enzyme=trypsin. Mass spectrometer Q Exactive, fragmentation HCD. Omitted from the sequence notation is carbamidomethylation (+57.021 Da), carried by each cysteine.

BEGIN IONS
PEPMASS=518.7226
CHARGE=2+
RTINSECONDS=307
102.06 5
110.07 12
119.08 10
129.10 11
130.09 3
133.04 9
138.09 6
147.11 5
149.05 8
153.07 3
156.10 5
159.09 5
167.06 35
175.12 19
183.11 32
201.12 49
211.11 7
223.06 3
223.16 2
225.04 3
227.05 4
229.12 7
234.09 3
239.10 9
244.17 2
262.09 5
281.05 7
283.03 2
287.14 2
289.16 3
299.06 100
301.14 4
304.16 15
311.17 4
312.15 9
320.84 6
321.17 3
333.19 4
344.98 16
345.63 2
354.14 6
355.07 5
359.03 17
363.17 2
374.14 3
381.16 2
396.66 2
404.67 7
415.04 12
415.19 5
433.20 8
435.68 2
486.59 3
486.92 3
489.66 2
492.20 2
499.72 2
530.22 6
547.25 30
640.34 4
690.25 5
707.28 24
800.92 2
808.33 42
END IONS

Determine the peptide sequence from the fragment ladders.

The neutral mass calculated from the precursor m/z 518.7226 and charge 2+ is 1035.431 Da.

The y-ion series, read from the C-terminus, with a start of 19.018 (water plus a proton):
y1 175.12: +156.10 = R
y2 304.16: +129.04 = E
y3 433.20: +129.04 = E
y4 547.25: +114.05 = N
y5 707.28: +160.03 = C(+57.02)
y6 808.33: +101.05 = T
Mass difference, last y ion to MH+: 228.11 = a gap that may be D + L/I, or E + V, or M + P (this step gives no order)

Combined: <gap 228.11>TCNEER. These steps give only the mass of each gap.

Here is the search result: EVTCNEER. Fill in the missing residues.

The gap of 228.11 is EV, calculated 228.111.
Its calculated mass is 1035.429 Da, and the precursor gives 1035.431.

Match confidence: secure, 99%
Identified fragments: 201.12 -> a2 | 808.33 -> y6 | 547.25 -> y4 | 707.28 -> y5 | 175.12 -> y1 | 304.16 -> y2 | 312.15 -> b3-H2O | 133.04 -> imm C(cam) | 433.20 -> y3 | 229.12 -> b2 | 404.67 -> y6++ | 211.11 -> b2-H2O | 354.14 -> y5++ | 530.22 -> y4-NH3 | 690.25 -> y5-NH3 | 415.19 -> y3-H2O | 102.06 -> a1 | 287.14 -> y2-NH3 | 345.63 -> y5-NH3++